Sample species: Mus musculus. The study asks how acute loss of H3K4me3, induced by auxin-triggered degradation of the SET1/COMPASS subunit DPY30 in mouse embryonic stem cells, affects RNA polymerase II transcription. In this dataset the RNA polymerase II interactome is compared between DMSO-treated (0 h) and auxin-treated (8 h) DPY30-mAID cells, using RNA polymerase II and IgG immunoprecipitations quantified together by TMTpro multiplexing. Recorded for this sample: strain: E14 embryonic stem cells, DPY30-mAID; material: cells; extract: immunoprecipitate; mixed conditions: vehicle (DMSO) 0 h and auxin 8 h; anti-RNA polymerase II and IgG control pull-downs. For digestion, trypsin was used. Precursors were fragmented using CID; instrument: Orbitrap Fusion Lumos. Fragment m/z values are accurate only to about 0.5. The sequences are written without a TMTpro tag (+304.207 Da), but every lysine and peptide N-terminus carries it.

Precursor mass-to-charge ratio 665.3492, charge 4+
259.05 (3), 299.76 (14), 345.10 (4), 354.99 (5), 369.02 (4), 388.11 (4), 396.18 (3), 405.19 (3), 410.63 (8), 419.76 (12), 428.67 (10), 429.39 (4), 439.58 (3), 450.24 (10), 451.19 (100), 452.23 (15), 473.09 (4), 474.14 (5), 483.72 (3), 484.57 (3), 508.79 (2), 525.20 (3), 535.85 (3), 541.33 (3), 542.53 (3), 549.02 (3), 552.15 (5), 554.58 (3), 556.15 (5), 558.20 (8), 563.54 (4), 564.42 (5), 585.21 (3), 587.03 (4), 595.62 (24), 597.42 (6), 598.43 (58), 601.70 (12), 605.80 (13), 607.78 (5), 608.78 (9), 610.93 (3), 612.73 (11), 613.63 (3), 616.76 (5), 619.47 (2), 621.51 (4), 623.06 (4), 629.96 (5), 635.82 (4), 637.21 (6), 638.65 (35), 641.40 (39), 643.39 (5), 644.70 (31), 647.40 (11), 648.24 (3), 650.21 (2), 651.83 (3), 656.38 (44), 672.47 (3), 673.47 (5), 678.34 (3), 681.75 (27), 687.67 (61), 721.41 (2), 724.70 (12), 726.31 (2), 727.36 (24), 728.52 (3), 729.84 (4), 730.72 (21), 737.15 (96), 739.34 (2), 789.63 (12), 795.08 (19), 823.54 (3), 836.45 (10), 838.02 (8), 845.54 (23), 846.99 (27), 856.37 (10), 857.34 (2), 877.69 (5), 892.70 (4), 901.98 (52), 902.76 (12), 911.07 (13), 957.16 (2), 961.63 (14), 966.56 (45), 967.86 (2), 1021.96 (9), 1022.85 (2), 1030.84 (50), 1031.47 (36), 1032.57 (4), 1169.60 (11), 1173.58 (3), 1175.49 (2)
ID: GYLVTQDELDQTLEEFK with a sodium ion in place of a proton (+21.982 Da) (unlocalised)
Confidence: probable, 90%
Annotated peaks: 299.76 [y(2)^2+], 428.67 [y(4)^2+], 451.19 [y(1)], 452.23 [y(1) iso1], 525.20 [b(2)], 598.43 [y(2)], 605.80 [b(8)^2+], 724.70 [y(9)^2+], 727.36 [y(3)], 728.52 [y(3) iso1], 730.72 [b(10)^2+], 789.63 [y(10)^2+], 795.08 [b(11)^2+], 836.45 [b(12)-18^2+], 838.02 [y(11)-18^2+], 845.54 [b(12)^2+], 846.99 [y(11)^2+], 856.37 [y(4)], 857.34 [y(4) iso1], 901.98 [b(13)^2+], 911.07 [y(12)^2+], 961.63 [y(13)^2+], 966.56 [b(6) or b(14)^2+], 1021.96 [b(15)-18^2+], 1030.84 [b(15)^2+]